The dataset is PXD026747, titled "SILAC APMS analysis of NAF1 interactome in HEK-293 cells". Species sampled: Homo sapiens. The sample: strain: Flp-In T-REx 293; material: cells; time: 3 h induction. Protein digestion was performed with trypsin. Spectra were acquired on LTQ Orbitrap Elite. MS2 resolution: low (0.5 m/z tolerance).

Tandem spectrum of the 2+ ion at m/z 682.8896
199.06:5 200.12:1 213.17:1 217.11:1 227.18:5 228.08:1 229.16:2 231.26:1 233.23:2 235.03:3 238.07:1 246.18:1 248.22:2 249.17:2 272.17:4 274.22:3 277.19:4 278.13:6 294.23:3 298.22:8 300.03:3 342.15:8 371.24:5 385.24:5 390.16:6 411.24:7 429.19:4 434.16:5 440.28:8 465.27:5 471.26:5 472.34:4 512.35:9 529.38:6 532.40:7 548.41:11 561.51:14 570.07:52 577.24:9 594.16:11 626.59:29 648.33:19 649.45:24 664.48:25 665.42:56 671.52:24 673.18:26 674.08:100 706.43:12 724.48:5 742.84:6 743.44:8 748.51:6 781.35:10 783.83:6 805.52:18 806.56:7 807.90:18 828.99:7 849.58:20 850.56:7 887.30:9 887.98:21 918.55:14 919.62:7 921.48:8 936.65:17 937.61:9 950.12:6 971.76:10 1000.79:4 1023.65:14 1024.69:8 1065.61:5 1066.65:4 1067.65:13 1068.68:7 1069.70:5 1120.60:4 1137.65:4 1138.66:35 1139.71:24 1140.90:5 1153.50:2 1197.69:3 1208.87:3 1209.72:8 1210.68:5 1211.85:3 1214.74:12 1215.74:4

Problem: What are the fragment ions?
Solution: 298.22 = y2, 548.41 = y4, 649.45 = y5, 748.51 = y6, 849.58 = y7, 936.65 = y8, 1023.65 = y9, 512.35 = y9^2, 1138.66 = y10, 570.07 = y10^2, 626.59 = y11^2, 227.18 = b2, 342.15 = b3, 429.19 = b4, 1067.65 = b10, 1214.74 = b11, 918.55 = y8-H2O, 1120.60 = y10-H2O, 674.08 = parent-H2O^2, 850.56 = y7+i, 937.61 = y8+i, 1024.69 = y9+i, 1068.68 = b10+i, 1139.71 = y10+i, 1215.74 = b11+i

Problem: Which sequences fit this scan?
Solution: LLDSSTVTHLFK[Label:2H(4)]
Confidence in the match: 99%
Alternatives: none close